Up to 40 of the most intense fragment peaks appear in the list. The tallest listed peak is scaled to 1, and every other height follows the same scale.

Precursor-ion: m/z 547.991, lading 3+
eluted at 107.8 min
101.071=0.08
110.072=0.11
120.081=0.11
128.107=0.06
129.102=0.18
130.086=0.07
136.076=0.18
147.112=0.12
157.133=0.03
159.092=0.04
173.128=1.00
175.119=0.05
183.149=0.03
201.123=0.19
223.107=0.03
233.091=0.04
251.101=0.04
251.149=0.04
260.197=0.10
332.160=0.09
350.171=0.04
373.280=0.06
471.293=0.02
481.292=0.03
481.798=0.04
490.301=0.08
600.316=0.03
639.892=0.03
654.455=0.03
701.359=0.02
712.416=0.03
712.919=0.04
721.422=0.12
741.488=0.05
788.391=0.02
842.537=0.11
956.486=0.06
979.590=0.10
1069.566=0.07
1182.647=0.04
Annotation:
173.128  a2
201.123  b2
129.102  y1-18
136.076  Imm-Y
147.112  y1
721.422  y13^2+
110.072  Imm-H
842.537  y8
260.197  y2
979.590  y9
332.160  internal VYS-18
490.301  y9^2+
130.086  y1-17
373.280  y3
741.488  y7
350.171  internal VYS
251.149  internal LH
251.101  internal YS
233.091  internal YS-18
712.919  y13-17^2+
481.798  y9-18^2+ 13C
654.455  y6
712.416  y13-18^2+
481.292  y9-18^2+
639.892  y12^2+
223.107  internal YS-28
ID: TVYSVLHTSPAILLK, probability 0.99
PTMs: none
Chemical formula: C77H128N18O21
From protein: Polypeptide N-acetylgalactosaminyltransferase 6 (Galnt6, Q8C7U7)
Protein positions: 196-210
Precursor neutral mass: 1640.951 Da
Residues the ladder does not order: T1-V2, S4-L6, P10-I12

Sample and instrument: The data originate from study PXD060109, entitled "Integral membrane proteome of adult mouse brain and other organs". Taxon: Mus musculus. Enzymatic digestion was performed using trypsin.